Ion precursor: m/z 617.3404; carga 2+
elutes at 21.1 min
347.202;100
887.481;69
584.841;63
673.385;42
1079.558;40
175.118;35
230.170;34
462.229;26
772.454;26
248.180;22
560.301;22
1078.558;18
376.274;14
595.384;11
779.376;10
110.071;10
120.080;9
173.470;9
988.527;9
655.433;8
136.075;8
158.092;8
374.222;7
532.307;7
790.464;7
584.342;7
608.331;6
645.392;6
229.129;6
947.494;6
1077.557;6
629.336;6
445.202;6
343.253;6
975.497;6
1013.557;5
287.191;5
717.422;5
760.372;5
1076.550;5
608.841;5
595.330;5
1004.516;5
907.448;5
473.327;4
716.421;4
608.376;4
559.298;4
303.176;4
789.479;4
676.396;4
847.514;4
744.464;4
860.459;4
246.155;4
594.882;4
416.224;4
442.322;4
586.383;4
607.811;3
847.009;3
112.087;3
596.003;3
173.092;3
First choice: [+229.1629]-GSWLVN[+0.9840]TAR
ID confidence: 0.99
PTMs: a TMT 6/10/11-plex tag on the N-terminus and deamidation on N6; Molecular formula: C52[13C]4H89N14[15N]O16; Monoisotopic mass: 1232.6716 Da; Error: -4.4 ppm; Cleavages seen: 8 of 8; Protein: Formate dehydrogenase (FDH, G0SGU4); Protein's organism: Chaetomium thermophilum; Measured neutral mass: 1232.666 Da; Stretches of unproven order: none
Peak annotations: 112.09 = immonium R-NH3, 158.09 = y1-NH3, 173.09 = internal TA, 175.12 = y1, 229.13 = y2-NH3, 230.17 = tag ion, 246.16 = y2, 287.19 = b1, 347.20 = y3, 374.22 = b2, 445.20 = y4-NH3, 462.23 = y4, 532.31 = a3, 560.30 = b3, 608.33 = precursor-H2O(2+), 645.39 = a4, 673.39 = b4, 744.46 = a5, 772.45 = b5, 860.46 = y7, 887.48 = b6, 947.49 = y8, 988.53 = b7

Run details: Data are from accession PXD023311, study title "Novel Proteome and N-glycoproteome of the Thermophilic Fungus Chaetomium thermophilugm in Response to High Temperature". Origin (species): Thermochaetoides thermophila. Protein digestion was performed with trypsin. Tandem mass spectra were obtained on Q Exactive Plus by means of HCD fragmentation.